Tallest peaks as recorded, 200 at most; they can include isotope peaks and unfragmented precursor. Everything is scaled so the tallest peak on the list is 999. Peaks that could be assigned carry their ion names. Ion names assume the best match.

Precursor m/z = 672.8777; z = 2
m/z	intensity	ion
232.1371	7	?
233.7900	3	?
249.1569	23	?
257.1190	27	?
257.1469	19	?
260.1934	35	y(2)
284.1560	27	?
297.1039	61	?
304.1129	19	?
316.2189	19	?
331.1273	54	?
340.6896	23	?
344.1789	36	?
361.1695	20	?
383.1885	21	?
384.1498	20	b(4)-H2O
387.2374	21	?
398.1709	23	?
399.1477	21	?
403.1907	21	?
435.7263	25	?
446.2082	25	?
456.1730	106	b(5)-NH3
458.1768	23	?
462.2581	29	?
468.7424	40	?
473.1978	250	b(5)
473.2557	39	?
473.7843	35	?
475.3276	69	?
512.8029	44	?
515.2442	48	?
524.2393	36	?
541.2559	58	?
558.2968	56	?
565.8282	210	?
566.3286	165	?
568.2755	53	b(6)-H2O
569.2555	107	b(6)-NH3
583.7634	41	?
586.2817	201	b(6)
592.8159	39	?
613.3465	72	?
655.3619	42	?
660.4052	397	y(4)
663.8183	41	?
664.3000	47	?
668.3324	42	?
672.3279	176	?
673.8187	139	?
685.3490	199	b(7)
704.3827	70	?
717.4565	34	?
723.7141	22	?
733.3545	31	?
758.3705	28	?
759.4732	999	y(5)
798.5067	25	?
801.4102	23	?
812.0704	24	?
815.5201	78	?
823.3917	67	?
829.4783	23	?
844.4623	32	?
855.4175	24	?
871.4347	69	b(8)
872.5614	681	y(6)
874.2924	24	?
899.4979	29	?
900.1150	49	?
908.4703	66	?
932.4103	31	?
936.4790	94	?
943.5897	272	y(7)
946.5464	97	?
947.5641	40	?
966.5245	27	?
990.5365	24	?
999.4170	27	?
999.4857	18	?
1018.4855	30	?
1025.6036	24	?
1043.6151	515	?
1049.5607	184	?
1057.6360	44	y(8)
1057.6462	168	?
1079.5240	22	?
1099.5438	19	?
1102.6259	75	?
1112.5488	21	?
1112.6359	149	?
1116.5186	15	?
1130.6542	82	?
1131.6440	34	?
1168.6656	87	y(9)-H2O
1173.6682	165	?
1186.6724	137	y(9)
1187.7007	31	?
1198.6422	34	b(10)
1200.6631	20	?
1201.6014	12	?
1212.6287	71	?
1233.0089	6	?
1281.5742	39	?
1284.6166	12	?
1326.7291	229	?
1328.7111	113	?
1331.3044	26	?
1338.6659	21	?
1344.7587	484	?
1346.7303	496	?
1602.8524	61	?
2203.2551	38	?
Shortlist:
#1 ASENAIVWK[+86.0368]IK, 0.80
#2 ASENAIVWKIK[+86.0368], 0.10
Protein's organism: Mus musculus

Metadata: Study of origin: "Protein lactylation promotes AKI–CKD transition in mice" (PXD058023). Organism of origin: Mus musculus. Experimental condition: material: kidney. Digestion enzyme: trypsin. MS/MS acquired on timsTOF Pro. Fragment peaks have been charge-reduced to 1+ wherever their charge could be determined.